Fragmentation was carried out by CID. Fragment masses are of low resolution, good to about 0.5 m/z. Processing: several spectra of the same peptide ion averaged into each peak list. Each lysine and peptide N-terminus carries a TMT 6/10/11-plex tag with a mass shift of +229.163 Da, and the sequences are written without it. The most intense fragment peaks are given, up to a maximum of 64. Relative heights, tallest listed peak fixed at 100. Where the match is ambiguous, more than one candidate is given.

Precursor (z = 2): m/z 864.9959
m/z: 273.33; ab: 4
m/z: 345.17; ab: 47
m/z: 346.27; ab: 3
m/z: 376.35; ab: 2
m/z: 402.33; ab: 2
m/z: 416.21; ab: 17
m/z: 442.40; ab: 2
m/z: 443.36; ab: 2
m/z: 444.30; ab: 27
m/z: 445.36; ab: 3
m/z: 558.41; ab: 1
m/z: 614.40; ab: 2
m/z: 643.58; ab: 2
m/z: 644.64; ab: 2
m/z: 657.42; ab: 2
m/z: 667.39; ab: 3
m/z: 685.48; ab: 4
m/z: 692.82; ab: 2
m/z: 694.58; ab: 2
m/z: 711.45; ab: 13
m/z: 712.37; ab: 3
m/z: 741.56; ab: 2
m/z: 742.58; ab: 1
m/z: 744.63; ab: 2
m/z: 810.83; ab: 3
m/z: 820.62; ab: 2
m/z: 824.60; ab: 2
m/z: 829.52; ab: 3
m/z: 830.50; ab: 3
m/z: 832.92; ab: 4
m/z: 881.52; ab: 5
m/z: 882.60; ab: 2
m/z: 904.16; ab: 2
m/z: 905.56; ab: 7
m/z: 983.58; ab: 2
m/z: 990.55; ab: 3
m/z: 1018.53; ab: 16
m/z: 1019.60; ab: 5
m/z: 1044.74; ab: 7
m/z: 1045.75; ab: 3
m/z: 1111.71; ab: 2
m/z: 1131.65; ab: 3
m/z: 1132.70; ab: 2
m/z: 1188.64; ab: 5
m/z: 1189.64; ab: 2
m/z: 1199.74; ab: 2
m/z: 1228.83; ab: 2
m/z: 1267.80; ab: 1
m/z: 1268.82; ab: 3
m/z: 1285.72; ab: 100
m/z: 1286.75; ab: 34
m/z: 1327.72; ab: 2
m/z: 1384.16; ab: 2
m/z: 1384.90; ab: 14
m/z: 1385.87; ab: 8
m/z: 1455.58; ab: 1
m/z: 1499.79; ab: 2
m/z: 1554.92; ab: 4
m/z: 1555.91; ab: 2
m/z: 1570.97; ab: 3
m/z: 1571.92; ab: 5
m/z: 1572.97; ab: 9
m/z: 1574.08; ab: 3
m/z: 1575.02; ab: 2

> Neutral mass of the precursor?
Neutral mass = 2 × (m/z − 1.00728) = 1727.977 Da.

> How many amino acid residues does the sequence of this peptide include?
Its length is 15 residues.

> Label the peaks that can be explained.
y(4) at 402.33, y(6) at 614.40, y(7) at 711.45, y(8) at 824.60, y(9) at 881.52, y(10) at 1044.74, y(11) at 1131.65, y(12) at 1188.64, y(13) at 1285.72, y(13)++ at 643.58, y(14) at 1384.90, b(2) at 444.30, b(5) at 685.48, b(7) at 905.56, b(8) at 1018.53, b(11) at 1327.72, b(14) at 1554.92, y(13)-NH3 at 1268.82, b(5)-H2O at 667.39, b(6)-H2O at 830.50, a(2) at 416.21, a(8) at 990.55, b(1) or y(3) at 345.17, b(2) iso1 at 445.36, y(7) iso1 at 712.37, y(9) iso1 at 882.60, b(8) iso1 at 1019.60, y(10) iso1 at 1045.75, y(11) iso1 at 1132.70, y(12) iso1 at 1189.64, y(13) iso1 at 1286.75, y(14) iso1 at 1385.87, b(14) iso1 at 1555.91

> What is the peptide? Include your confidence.
DVPGSYGLPLVGAVR
Match confidence: secure, 99%